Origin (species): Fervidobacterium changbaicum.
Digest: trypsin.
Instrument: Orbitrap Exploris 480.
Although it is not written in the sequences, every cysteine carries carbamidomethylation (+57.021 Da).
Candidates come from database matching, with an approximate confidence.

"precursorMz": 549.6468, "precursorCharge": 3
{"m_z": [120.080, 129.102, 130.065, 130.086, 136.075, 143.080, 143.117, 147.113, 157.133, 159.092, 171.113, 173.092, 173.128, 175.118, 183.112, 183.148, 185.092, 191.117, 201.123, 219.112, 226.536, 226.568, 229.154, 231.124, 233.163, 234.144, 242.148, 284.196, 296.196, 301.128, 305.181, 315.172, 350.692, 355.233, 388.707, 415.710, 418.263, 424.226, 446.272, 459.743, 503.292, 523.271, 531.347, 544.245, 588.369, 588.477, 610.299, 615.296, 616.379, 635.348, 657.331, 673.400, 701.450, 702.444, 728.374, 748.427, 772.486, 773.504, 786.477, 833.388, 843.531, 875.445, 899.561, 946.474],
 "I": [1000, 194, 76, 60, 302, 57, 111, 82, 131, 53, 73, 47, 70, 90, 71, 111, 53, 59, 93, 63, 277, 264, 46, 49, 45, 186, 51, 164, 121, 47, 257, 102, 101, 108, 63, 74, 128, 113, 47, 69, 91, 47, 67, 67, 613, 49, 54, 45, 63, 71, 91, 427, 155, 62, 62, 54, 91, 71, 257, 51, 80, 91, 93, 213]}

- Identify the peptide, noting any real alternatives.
  DKHYIFAAIGLIASK (confidence 99%)

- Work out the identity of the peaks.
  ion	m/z
imm F	120.080
y1-H2O+	129.102
y1-NH3+	130.086
imm Y	136.075
AA internal	143.080
IG-CO internal	143.117
y1+	147.113
IG internal	171.113
FA-CO internal	191.117
y4-NH3++	201.123
FA internal	219.112
y2+	234.144
AIG internal	242.148
IGL internal	284.196
HY internal	301.128
y3+	305.181
AIGL internal	355.233
y4+	418.263
y5+	531.347
b4+	544.245
y6+	588.369
b5+	657.331
y7+	701.450
y8+	772.486
y9+	843.531
b7+	875.445
b8+	946.474
Apparently also in the isolation window: VTILGLGTIGR/2 at m/z 550.35, with y1+ 175.118, y4+ 446.272, y5+ 503.292, y6+ 616.379, y7+ 673.400, y8+ 786.477, y9+ 899.561